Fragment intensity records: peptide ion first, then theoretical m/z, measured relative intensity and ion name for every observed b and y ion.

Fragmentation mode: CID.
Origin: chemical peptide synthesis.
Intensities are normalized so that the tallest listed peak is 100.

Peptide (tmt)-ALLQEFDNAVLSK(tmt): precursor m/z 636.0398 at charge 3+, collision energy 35
376.276 / 80 = y1+
463.308 / 89 = y2+
527.375 / 2 = b3+
576.392 / 100 = y3+
626.343 / 13 = y9++
655.434 / 7 = b4+
675.460 / 22 = y4+
746.497 / 2 = y5+
784.477 / 7 = b5+
860.540 / 2 = y6+
931.545 / 4 = b6+
1231.652 / 4 = b9+

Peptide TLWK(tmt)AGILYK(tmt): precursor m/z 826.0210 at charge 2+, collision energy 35
376.276 / 16 = y1+
539.339 / 7 = y2+
625.915 / 7 = y7++
652.423 / 9 = y3+
718.955 / 23 = y8++
758.476 / 5 = b4+
765.507 / 100 = y4+
775.497 / 41 = y9++
893.566 / 9 = y6+
999.619 / 2 = b7+
1112.703 / 2 = b8+
1275.766 / 7 = b9+

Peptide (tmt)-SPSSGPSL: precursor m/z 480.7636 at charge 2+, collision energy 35
219.134 / 37 = y2+
316.187 / 57 = y3+
317.202 / 23 = b1+
373.208 / 30 = y4+
460.240 / 57 = y5+
501.287 / 43 = b3+
588.319 / 60 = b4+
644.325 / 17 = y7+
645.341 / 100 = b5+
742.393 / 80 = b6+
829.425 / 30 = b7+

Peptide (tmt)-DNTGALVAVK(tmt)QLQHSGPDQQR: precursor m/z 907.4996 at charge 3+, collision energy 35
273.635 / 1 = y4++
345.197 / 16 = b1+
431.236 / 19 = y3+
459.240 / 4 = b2+
526.747 / 1 = y9++
560.288 / 3 = b3+
617.309 / 4 = b4+
643.316 / 6 = y5+
688.346 / 11 = b5+
700.337 / 19 = y6+
714.435 / 16 = b10++
778.464 / 24 = b11++
787.369 / 27 = y7+
801.430 / 19 = b6+
825.947 / 14 = y12++
835.006 / 27 = b12++
875.482 / 100 = y13++
899.035 / 29 = b13++
900.499 / 3 = b7+
924.428 / 16 = y8+
960.534 / 7 = y15++
967.565 / 23 = b14++
971.536 / 10 = b8+
1011.081 / 9 = b15++
1017.076 / 9 = y16++
1039.592 / 7 = b16++
1052.487 / 9 = y9+
1070.604 / 9 = b9+
1081.106 / 9 = y18++
1088.118 / 3 = b17++
1131.629 / 14 = y19++
1145.631 / 70 = b18++
1165.571 / 7 = y10+
1188.651 / 19 = y20++
1209.661 / 3 = b19++
1273.690 / 24 = b20++
1293.629 / 4 = y11+
1427.862 / 1 = b10+
1555.921 / 1 = b11+
1650.887 / 1 = y12+

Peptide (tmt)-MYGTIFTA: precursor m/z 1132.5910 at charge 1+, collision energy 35
361.211 / 8 = b1+
524.274 / 16 = b2+
581.295 / 15 = b3+
682.343 / 66 = b4+
772.388 / 4 = y7+
795.427 / 97 = b5+
942.496 / 100 = b6+
1043.543 / 69 = b7+

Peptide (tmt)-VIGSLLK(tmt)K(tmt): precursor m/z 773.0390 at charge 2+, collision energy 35
329.239 / 54 = b1+
376.276 / 41 = y1+
442.323 / 31 = b2+
480.355 / 3 = y4++
499.344 / 21 = b3+
523.871 / 8 = y5++
552.381 / 12 = y6++
585.405 / 31 = b7++
586.376 / 21 = b4+
608.923 / 57 = y7++
699.460 / 31 = b5+
733.534 / 48 = y2+
812.544 / 22 = b6+
846.618 / 38 = y3+
959.702 / 19 = y4+
1046.734 / 22 = y5+
1103.755 / 87 = y6+
1169.802 / 35 = b7+
1216.839 / 100 = y7+

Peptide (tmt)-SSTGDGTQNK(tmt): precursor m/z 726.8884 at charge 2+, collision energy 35
317.202 / 2 = b1+
376.276 / 8 = y1+
404.234 / 4 = b2+
490.319 / 6 = y2+
505.282 / 4 = b3+
618.377 / 4 = y3+
677.330 / 100 = b5+
719.425 / 4 = y4+
776.446 / 88 = y5+
835.399 / 2 = b7+
891.473 / 6 = y6+
948.495 / 8 = y7+
963.458 / 6 = b8+
1049.542 / 4 = y8+
1077.501 / 6 = b9+
1136.574 / 4 = y9+

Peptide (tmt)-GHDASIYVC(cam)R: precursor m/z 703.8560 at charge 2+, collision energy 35
287.192 / 5 = b1+
335.150 / 5 = y2+
349.177 / 4 = b5++
355.686 / 1 = y5++
399.202 / 2 = y6++
405.719 / 4 = b6++
424.251 / 7 = b2+
434.218 / 3 = y3+
487.251 / 12 = b7++
492.234 / 3 = y8++
536.785 / 5 = b8++
539.278 / 100 = b3+
560.764 / 10 = y9++
597.281 / 16 = y4+
610.315 / 15 = b4+
616.800 / 8 = b9++
697.347 / 10 = b5+
710.365 / 5 = y5+
797.397 / 12 = y6+
810.431 / 12 = b6+
868.435 / 92 = y7+
973.494 / 17 = b7+
983.461 / 21 = y8+
1072.562 / 13 = b8+
1120.520 / 8 = y9+
1232.593 / 12 = b9+